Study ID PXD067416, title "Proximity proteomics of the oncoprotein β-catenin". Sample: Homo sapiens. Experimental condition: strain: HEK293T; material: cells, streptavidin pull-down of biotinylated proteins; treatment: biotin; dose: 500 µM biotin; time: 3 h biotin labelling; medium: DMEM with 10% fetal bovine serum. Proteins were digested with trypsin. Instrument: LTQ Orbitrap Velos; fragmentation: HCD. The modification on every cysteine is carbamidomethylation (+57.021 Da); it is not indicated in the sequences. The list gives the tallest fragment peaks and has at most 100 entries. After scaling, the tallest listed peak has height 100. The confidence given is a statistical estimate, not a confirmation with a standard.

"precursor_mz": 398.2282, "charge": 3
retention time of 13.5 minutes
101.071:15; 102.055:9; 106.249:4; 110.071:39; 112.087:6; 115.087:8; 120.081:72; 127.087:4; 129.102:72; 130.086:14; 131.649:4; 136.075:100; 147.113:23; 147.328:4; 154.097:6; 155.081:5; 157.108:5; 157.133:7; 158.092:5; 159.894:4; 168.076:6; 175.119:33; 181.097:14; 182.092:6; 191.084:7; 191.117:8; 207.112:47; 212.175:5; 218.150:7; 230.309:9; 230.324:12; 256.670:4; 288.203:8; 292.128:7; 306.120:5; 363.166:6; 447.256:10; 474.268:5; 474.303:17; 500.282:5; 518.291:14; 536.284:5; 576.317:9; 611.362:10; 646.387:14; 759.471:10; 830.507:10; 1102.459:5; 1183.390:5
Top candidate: AYQALKATQAK
Est. probability: 99%
Calculated monoisotopic mass: 1191.6612 Da | Mass error: +1.3 ppm | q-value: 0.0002 | Protein: Ribosomal protein uL30-like (RPL7L1, Q6DKI1) | Residues the ladder does not order: A1-Q3, T8-Q9
Assigned peaks: 101.071 Imm-Q, 129.102 y1-H2O, 130.086 y1-NH3, 136.075 Imm-Y, 147.113 y1, 207.112 a2, 218.150 y2, 363.166 b3, 447.256 y4, 500.282 y5-H2O, 518.291 y5, 646.387 y6, 759.471 y7, 830.507 y8